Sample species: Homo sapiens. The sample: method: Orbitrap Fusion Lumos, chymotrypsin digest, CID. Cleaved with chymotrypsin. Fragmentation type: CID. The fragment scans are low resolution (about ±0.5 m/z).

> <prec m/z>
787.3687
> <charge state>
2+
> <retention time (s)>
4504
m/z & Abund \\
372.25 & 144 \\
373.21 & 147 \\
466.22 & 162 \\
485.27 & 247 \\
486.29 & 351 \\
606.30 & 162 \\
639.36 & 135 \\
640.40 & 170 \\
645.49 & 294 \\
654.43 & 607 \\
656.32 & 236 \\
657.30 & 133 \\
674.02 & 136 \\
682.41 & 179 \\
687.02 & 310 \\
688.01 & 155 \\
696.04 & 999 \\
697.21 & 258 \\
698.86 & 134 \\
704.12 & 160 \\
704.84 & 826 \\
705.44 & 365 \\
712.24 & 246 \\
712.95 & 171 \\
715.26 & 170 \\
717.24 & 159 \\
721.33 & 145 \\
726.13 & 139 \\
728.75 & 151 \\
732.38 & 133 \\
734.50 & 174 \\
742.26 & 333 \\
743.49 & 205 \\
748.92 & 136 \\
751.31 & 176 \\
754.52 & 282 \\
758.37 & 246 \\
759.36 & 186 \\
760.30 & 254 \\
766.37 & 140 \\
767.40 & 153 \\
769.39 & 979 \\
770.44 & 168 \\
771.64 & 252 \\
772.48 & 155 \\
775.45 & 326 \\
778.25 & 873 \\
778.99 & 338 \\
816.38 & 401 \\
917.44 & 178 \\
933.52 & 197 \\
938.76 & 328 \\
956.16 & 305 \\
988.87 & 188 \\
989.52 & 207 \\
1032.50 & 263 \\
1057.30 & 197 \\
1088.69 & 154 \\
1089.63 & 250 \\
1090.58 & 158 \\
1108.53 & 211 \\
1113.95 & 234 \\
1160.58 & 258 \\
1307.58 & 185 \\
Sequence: SGPHSPGPVTDQFTF
Conf.: 0.99
Theoretical neutral mass: 1572.7209 Da
Precursor error: +1.3 ppm
Matched intensity: 27%
Bond coverage: 8 of 14
From protein: FRAS1-related extracellular matrix protein 2 (FREM2, Q5SZK8)
Protein positions: 658-672
Species: Homo sapiens
Termini: one end was not made by the enzyme
Residues the ladder does not order: S1-S5, P6-P8
Peaks accounted for: 758.37 y6; 1108.53 y10; 466.22 b5; 717.24 b8 +PGP; 816.38 b9 +V; 917.44 b10 +T; 1032.50 b11 +D; 1160.58 b12 +Q; 1307.58 b13 +F; 654.43 b13 2+; 704.84 b14 2+ +T; 639.36 y5-H2O; 778.25 parent-H2O 2+